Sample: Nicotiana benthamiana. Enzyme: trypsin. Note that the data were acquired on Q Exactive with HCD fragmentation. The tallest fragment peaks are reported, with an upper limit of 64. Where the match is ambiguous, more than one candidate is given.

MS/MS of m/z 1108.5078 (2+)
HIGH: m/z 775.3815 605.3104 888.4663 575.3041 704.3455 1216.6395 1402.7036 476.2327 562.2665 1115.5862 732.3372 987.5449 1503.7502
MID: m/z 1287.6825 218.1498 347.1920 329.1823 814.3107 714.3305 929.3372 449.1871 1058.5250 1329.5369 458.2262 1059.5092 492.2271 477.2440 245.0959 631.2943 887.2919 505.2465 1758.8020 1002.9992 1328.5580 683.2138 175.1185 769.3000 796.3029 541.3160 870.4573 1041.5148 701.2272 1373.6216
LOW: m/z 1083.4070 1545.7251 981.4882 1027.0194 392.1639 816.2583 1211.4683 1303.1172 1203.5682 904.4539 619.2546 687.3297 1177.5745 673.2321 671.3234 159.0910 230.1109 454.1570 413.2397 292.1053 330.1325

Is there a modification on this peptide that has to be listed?
Yes (oxidation on M3 and trioxidation on C6).

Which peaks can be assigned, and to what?
218.1498 [y2] | 230.1109 [internal TQ] | 245.0959 [internal PM[+15.9949]] | 329.1823 [y3-H2O] | 347.1920 [y3] | 392.1639 [internal PM[+15.9949]F] | 413.2397 [internal VLAE] | 449.1871 [internal PM[+15.9949]FG] | 458.2262 [y4-H2O] | 476.2327 [y4] | 505.2465 [b4] | 562.2665 [b5] | 575.3041 [y5] | 701.2272 [internal PM[+15.9949]FGC[+47.9847]T] | 704.3455 [y6] | 775.3815 [y7] | 796.3029 [b7-H2O] | 814.3107 [b7] | 870.4573 [y8-H2O] | 888.4663 [y8] | 929.3372 [b8] | 1083.4070 [b10-H2O] | 1115.5862 [y10] | 1211.4683 [b11-H2O] | 1216.6395 [y11] | 1287.6825 [y12] | 1328.5580 [b12] | 1402.7036 [y13] | 1503.7502 [y14]

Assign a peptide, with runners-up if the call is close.
LPM[+15.9949]FGC[+47.9847]TDATQVLAEVEEAK - 85%

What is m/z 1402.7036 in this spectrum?
m/z 1402.7036: y13, the last 13 residues (DATQVLAEVEEAK), charge 1+.